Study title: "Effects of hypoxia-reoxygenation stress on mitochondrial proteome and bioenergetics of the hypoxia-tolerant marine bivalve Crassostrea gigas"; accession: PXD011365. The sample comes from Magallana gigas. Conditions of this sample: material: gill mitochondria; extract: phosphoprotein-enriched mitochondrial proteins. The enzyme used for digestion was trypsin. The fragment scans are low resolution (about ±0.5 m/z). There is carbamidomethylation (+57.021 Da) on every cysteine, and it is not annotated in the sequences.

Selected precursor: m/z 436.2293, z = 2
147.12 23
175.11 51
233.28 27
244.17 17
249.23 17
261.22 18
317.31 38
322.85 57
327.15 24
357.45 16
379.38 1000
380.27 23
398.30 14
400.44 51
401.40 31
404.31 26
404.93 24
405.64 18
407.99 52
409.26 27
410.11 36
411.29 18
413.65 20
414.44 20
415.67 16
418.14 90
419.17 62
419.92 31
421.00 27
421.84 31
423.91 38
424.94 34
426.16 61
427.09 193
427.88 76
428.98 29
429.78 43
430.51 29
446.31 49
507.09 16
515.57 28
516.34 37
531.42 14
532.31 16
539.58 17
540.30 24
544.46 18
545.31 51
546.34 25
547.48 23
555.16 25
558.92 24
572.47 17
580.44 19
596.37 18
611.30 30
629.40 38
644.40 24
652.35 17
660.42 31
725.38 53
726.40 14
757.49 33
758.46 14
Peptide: GGPDVEGIK (prob. 99%)
PTMs: none | Calculated monoisotopic mass: 870.4447 Da | Precursor error: -0.7 ppm | Share of listed intensity explained: 51% | Cleavages seen: 6 of 8 | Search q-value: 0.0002 | Observed mass: 870.444 Da
Matched peaks:
* 379.38 = y7++
* 427.09 = precursor-H2O++
* 426.16 = b5
* 725.38 = b8
* 545.31 = y5
* 446.31 = y4
* 317.31 = y3
* 757.49 = y7
* 660.42 = y6
* 327.15 = b4
* 147.12 = y1
* 726.40 = b8 13C
* 758.46 = y7 13C